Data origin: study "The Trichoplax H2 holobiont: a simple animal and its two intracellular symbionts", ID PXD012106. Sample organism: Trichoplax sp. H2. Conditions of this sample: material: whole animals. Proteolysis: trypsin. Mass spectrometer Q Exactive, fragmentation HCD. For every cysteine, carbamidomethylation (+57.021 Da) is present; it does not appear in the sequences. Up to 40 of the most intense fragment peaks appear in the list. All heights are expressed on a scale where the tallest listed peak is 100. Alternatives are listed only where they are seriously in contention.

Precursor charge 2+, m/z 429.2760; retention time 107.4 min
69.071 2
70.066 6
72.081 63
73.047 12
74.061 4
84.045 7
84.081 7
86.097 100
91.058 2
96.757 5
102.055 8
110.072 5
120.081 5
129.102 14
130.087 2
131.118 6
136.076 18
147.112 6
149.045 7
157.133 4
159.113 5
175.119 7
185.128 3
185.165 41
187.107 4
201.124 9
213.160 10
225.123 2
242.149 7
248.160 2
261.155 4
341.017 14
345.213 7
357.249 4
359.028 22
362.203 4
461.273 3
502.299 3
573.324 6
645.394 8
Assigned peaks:
72.081: imm. V
74.061: imm. T
84.081: imm. K-NH3
86.097: imm. L/I
129.102: y1-H2O
130.087: y1-NH3
147.112: y1
157.133: int(IA-CO)
185.128: int(IA)
185.165: a2
213.160: b2
248.160: y2
362.203: y3
461.273: y4
645.394: y6
Peptide call: VIALVNTK (almost certain)
Theoretical neutral mass: 856.5382 Da; Protein match: Tropomodulin (TRIADDRAFT_49736, B3RI12); Measured neutral mass: 856.537 Da; Stretches of unproven order: V1-I2, A3-L4